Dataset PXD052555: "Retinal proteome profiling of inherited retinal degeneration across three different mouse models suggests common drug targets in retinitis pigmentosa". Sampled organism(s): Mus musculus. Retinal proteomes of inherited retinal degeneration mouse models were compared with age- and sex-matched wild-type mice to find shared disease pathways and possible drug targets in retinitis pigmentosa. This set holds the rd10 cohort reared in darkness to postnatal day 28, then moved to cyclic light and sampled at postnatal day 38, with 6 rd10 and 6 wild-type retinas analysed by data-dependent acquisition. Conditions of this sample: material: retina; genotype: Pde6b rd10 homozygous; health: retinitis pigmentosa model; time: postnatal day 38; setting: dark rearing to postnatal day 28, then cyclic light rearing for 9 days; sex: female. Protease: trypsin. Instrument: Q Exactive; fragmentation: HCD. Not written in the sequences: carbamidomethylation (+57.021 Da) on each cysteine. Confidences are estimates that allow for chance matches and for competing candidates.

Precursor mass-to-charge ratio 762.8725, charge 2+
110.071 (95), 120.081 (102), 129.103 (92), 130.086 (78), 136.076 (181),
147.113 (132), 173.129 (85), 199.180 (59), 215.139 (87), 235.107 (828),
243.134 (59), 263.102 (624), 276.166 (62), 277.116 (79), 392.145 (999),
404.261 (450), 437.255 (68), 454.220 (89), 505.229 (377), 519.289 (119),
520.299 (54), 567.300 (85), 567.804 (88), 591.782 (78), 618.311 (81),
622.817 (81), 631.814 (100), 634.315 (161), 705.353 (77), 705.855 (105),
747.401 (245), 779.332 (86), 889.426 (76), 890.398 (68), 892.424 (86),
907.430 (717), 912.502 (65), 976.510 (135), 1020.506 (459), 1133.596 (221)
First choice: DFELLCLDDTRK, probability 0.99
Modifications: only the fixed ones | Molecular formula: C65H105N17O23S | Precursor error: +1.0 ppm | Share of listed intensity explained: 85% | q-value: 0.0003 | Protein: Lactotransferrin (Ltf, P08071) | Location: 586-597 | Protein's organism: Mus musculus | Stretches of unproven order: T10-R11
Fragment matches:
- 147.113: y1
- 404.261: y3
- 519.289: y4
- 634.315: y5
- 747.401: y6
- 907.430: y7
- 454.220: y7++
- 1020.506: y8
- 1133.596: y9
- 567.300: y9++
- 705.353: y11++
- 263.102: b2
- 392.145: b3
- 505.229: b4
- 618.311: b5
- 129.103: y1-H2O
- 130.086: y1-NH3
- 889.426: y7-H2O
- 890.398: y7-NH3
- 622.817: y10-H2O++
- 235.107: a2
- 215.139: EL-CO internal
- 243.134: EL internal
- 277.116: FE internal
- 120.081: F immonium
- 567.804: y9++ M+1
- 705.855: y11++ M+1